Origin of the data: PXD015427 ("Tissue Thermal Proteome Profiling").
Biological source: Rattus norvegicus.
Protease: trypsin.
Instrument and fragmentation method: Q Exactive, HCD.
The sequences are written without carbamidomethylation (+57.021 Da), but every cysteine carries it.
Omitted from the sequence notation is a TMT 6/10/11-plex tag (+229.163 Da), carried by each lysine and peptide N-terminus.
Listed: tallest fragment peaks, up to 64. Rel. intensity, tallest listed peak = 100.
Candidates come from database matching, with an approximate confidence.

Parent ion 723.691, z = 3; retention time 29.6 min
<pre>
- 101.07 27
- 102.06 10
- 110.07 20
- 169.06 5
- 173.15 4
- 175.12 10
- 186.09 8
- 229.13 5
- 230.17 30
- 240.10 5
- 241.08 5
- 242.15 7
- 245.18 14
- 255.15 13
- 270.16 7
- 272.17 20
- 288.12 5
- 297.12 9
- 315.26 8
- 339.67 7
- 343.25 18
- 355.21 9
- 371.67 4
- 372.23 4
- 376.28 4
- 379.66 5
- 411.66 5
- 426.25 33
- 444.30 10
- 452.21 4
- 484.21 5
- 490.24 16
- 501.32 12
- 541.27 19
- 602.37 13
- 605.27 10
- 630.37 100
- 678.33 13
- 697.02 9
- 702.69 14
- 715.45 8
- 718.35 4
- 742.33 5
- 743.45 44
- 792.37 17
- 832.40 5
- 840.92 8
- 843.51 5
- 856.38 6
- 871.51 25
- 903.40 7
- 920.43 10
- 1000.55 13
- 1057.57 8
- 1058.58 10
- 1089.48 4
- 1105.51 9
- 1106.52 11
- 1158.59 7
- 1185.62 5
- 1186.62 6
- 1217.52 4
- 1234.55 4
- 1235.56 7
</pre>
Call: LTGELQEGQQNHDAM[+15.9949]PR
Match probability: 0.99
PTMs: oxidation on M15
Elemental formula: C86[13C]4H146N27[15N]O32S
Intensity explained: 81%
Cleavages seen: 15 of 16
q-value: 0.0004
Order not fixed by the main ion series: A14-M15
Peaks accounted for:
<pre>
- 101.07 27 [immonium Q]
- 102.06 10 [immonium E]
- 110.07 20 [immonium H]
- 169.06 5 [?]
- 173.15 4 [?]
- 175.12 10 [y1]
- 186.09 8 [GQ internal]
- 229.13 5 [?]
- 230.17 30 [intact tag]
- 240.10 5 [?]
- 241.08 5 [?]
- 242.15 7 [LQ internal]
- 245.18 14 [?]
- 255.15 13 [y2-NH3]
- 270.16 7 [?]
- 272.17 20 [y2]
- 288.12 5 [TGE internal]
- 297.12 9 [?]
- 315.26 8 [a1]
- 339.67 7 [y6-CH4SO²⁺]
- 343.25 18 [b1]
- 355.21 9 [y3-CH4SO]
- 371.67 4 [y6²⁺]
- 372.23 4 [?]
- 376.28 4 [?]
- 379.66 5 [?]
- 411.66 5 [?]
- 426.25 33 [y4-CH4SO]
- 444.30 10 [b2]
- 452.21 4 [?]
- 484.21 5 [y8-NH3²⁺]
- 490.24 16 [y4]
- 501.32 12 [b3]
- 541.27 19 [y5-CH4SO]
- 602.37 13 [a4]
- 605.27 10 [y5]
- 630.37 100 [b4]
- 678.33 13 [y6-CH4SO]
- 697.02 9 [?]
- 702.69 14 [?]
- 715.45 8 [a5]
- 718.35 4 [?]
- 742.33 5 [y6]
- 743.45 44 [b5]
- 792.37 17 [y7-CH4SO]
- 832.40 5 [?]
- 840.92 8 [?]
- 843.51 5 [a6]
- 856.38 6 [y7]
- 871.51 25 [b6]
- 903.40 7 [?]
- 920.43 10 [y8-CH4SO]
- 1000.55 13 [b7]
- 1057.57 8 [b8]
- 1058.58 10 [b8+i]
- 1089.48 4 [?]
- 1105.51 9 [y10-CH4SO]
- 1106.52 11 [y10-CH4SO+i]
- 1158.59 7 [?]
- 1185.62 5 [b9]
- 1186.62 6 [b9+i]
- 1217.52 4 [?]
- 1234.55 4 [y11-CH4SO]
- 1235.56 7 [?]
</pre>